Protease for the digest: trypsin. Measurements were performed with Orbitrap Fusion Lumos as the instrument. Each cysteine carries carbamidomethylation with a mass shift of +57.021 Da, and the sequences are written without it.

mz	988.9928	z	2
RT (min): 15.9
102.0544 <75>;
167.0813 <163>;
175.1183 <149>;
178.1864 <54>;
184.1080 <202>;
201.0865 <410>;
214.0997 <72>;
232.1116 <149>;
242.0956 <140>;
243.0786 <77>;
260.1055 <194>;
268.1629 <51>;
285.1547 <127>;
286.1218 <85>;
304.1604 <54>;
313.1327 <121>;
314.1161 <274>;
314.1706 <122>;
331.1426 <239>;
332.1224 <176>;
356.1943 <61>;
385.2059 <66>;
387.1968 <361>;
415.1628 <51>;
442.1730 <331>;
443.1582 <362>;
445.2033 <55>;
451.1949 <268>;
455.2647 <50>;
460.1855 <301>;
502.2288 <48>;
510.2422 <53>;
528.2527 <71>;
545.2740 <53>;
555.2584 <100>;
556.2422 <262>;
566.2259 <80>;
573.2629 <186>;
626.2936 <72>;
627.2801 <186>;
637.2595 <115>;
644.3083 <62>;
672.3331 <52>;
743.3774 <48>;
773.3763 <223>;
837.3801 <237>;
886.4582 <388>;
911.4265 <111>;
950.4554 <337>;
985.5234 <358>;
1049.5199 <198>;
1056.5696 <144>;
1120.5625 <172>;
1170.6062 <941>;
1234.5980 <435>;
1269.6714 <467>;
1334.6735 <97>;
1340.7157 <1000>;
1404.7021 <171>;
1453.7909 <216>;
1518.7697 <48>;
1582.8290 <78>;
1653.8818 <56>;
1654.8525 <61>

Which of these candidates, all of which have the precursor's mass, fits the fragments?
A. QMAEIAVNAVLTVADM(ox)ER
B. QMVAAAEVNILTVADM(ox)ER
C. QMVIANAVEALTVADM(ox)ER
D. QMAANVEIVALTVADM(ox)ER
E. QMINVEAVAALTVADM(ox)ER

Answer: A
Compare the matched b and y ions: 18 for A, 9 for B, 9 for C, 11 for D and 9 for E.

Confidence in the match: 0.99
Peak assignments:
1340.7157,b13
1170.6062,y11-CH4SO
1269.6714,y12-CH4SO
1234.5980,y11
201.0865,internal AE
886.4582,y8-CH4SO
443.1582,b4-NH3
387.1968,y3-CH4SO
985.5234,y9-CH4SO
950.4554,y8
442.1730,b4-H2O
460.1855,b4
314.1161,b3-NH3
451.1949,y3
556.2422,b5-NH3
331.1426,b3
837.3801,y7
773.3763,y7-CH4SO
1453.7909,y14-CH4SO
1049.5199,y9
260.1055,b2
573.2629,b5
627.2801,b6-NH3
1120.5625,y10
1404.7021,y13
175.1183,y1
232.1116,a2
1056.5696,y10-CH4SO
242.0956,b2-H2O
285.1547,internal AVN
314.1706,internal AEI
313.1327,b3-H2O
637.2595,y5
911.4265,b9-NH3
555.2584,b5-H2O
566.2259,y4
1582.8290,y15-CH4SO
243.0786,b2-NH3
102.0544,Imm-E
626.2936,b6-H2O
385.2059,internal AEIA
644.3083,b6
356.1943,internal AVNA
1653.8818,y16-CH4SO
304.1604,y2
545.2740,a5
672.3331,y6-CH4SO
743.3774,b7